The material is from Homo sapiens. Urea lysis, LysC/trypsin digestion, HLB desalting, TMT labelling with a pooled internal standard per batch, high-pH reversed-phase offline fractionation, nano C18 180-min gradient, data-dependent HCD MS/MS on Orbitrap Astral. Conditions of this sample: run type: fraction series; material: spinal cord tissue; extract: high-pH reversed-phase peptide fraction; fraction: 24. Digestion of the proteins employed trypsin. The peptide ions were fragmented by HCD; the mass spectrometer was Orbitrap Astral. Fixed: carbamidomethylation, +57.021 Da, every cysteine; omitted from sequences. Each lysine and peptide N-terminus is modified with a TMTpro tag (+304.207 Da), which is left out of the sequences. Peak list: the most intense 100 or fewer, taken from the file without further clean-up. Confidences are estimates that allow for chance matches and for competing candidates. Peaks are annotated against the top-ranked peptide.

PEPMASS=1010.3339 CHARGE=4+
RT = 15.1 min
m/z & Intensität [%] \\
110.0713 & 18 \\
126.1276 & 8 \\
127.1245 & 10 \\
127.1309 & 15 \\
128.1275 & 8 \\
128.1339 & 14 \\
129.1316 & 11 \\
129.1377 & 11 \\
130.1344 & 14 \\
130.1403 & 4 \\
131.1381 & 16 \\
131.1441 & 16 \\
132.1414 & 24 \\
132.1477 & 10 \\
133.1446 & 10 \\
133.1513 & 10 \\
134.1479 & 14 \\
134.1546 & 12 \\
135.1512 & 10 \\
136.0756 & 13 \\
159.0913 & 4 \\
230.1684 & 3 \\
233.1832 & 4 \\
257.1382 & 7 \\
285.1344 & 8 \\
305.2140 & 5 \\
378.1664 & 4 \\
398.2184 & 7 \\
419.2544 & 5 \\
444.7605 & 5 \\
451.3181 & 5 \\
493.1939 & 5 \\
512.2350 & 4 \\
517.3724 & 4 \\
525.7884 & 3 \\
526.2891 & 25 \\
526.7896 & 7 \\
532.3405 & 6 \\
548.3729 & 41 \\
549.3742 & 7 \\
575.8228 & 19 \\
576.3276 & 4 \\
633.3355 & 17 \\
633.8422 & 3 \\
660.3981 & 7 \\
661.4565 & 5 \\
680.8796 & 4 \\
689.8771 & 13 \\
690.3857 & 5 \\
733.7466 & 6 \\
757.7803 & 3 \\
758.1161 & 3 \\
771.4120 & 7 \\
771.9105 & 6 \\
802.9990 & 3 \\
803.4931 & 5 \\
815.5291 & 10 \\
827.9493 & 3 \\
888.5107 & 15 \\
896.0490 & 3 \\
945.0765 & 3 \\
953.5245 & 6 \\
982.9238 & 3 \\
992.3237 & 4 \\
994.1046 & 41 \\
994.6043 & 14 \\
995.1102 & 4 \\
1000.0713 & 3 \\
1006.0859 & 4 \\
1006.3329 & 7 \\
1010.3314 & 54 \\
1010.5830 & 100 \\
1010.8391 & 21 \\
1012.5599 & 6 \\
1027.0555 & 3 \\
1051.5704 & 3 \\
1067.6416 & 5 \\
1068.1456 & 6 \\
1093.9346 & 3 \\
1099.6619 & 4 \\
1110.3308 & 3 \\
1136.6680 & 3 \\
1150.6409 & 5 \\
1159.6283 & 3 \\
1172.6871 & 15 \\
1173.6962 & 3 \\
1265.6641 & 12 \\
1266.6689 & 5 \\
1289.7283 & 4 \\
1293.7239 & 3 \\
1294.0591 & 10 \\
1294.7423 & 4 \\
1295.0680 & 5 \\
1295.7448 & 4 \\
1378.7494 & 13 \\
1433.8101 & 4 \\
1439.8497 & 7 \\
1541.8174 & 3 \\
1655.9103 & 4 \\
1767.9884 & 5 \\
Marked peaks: 451.3181: y1 +K; 548.3729: y2 +P; 661.4565: y3 +I; 1172.6871: y8; 802.9990: y9++ +K; 896.0490: y11++ +SV; 994.1046: y13++ +PV; 1067.6416: y14++ +F; 757.7803: y15+++ +H; 419.2544: b1 +N; 532.3405: b2 +L; 660.3981: b3 +Q; 888.5107: b5 +LD; 1051.5704: b6 +Y; 1150.6409: b7 +V; 1265.6641: b8 +D; 1378.7494: b9 +L; 1541.8174: b10 +Y; 1767.9884: b12 +LI; 1433.8101: b19++; 1159.6283: b17-NH3++; 1006.0859: precursor-NH3++++; 1010.3314: precursor++++; 257.1382: HF-CO internal; 285.1344: HF internal; 378.1664: DYV internal; 398.2184: IHF internal; 493.1939: DYVD internal; 512.2350: PGEEV internal; 815.5291: PVSVK internal; 110.0713: immonium H; 136.0756: immonium Y; 305.2140: cleaved tag; 126.1276: reporter; 127.1245: reporter; 127.1309: reporter; 128.1275: reporter; 128.1339: reporter; 129.1316: reporter; 129.1377: reporter; 130.1344: reporter; 130.1403: reporter; 131.1381: reporter; 131.1441: reporter; 132.1414: reporter; 132.1477: reporter; 133.1446: reporter; 133.1513: reporter; 134.1479: reporter; 134.1546: reporter; 135.1512: reporter; 549.3742: y2 isotope; 758.1161: y15+++ isotope; 994.6043: y13++ isotope; 995.1102: y13++ 2nd isotope; 1006.3329: precursor-NH3++++ isotope; 1010.5830: precursor++++ isotope; 1010.8391: precursor++++ 2nd isotope; 1068.1456: y14++ isotope; 1173.6962: y8 isotope; 1266.6689: b8 isotope
Call: NLQLDYVDLYLIHFPVSVKPGEEVIPK
Conf.: 99%
Formula: C172[13C]21H304N36[15N]6O50; Calculated mass: 4037.3063 Da; Error: +0.0 ppm; Intensity explained: 76%; Cleavages seen: 18 of 26; Measured neutral mass: 4037.306 Da; Stretches of unproven order: L4-D5, P15-V16, S17-V18, P20-V24